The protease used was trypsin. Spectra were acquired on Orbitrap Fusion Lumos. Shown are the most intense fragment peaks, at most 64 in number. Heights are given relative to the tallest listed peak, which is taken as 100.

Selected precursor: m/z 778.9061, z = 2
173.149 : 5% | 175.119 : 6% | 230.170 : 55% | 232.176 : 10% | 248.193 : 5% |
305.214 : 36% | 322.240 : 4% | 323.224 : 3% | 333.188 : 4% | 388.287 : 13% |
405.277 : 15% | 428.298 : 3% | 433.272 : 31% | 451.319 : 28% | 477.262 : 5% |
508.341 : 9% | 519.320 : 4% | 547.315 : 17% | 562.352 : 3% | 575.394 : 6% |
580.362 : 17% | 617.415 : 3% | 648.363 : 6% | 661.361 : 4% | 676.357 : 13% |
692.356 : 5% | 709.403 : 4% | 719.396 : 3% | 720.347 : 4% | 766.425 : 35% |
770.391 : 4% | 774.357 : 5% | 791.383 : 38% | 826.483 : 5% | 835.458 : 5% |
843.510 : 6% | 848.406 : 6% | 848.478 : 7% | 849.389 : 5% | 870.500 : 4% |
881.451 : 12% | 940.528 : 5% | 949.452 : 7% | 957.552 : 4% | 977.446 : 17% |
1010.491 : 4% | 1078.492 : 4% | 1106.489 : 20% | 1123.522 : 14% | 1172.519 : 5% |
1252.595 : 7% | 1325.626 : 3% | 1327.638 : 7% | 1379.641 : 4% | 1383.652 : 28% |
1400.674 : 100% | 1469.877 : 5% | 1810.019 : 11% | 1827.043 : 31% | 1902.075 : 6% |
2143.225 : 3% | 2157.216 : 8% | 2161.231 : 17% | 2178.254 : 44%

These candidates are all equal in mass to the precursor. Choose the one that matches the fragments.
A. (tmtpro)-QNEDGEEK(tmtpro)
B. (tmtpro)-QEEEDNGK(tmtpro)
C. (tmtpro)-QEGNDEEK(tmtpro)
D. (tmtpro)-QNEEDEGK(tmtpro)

(tmtpro)-QNEDGEEK(tmtpro), candidate A. Count the b and y ions that match: 13 for A, 4 for B, 7 for C and 8 for D.

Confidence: confident, 99%
Identified fragments: intact tag (305.214), a1 (405.277), b1 (433.272), y1 (451.319), a2 (519.320), b2 (547.315), y2-H2O (562.352), y2 (580.362), a3 (648.363), b3 (676.357), y3 (709.403), y4 (766.425), precursor-NH3^2 (770.391), b4-NH3 (774.357), b4 (791.383), b5 (848.406), y5 (881.451), a6 (949.452), b6 (977.446), y6 (1010.491), a7 (1078.492), b7 (1106.489)